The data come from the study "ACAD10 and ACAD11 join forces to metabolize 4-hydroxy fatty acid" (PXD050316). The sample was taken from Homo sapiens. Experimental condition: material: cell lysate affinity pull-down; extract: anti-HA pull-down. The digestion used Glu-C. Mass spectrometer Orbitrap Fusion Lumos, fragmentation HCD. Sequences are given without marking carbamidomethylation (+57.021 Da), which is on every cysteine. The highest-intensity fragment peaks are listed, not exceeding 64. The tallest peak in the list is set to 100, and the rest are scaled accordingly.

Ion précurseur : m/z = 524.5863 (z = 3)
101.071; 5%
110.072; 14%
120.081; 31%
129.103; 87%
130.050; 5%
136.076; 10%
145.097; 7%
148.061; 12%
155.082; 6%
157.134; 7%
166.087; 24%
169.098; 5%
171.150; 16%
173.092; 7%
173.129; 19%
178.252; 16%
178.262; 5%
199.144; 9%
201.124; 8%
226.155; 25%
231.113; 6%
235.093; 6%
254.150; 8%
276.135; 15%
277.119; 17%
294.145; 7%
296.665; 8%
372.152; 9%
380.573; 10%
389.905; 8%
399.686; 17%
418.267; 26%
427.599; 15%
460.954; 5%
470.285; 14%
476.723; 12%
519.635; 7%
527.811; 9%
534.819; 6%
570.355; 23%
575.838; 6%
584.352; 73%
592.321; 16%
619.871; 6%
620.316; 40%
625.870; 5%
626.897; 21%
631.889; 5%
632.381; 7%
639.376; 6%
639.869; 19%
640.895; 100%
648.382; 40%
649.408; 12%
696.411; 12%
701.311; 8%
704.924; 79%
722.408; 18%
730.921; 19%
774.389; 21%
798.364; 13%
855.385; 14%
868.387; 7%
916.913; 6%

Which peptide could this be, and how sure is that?
ASRASFPGPSELHSE, 99%

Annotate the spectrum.
620.32 (b6); 120.08 (F immonium); 774.39 (b8); 399.69 (y7 2+); 592.32 (a6); 110.07 (H immonium); 855.39 (y8); 798.36 (y7); 148.06 (y1); 476.72 (y9 2+); 372.15 (y3); 701.31 (y6); 235.09 (y2); 130.05 (y1-H2O)

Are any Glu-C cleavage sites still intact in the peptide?
Yes; the enzyme missed 1, after E11.

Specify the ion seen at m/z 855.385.
The signal at m/z 855.385 corresponds to y8, namely the last 8 residues (GPSELHSE), charge 1+.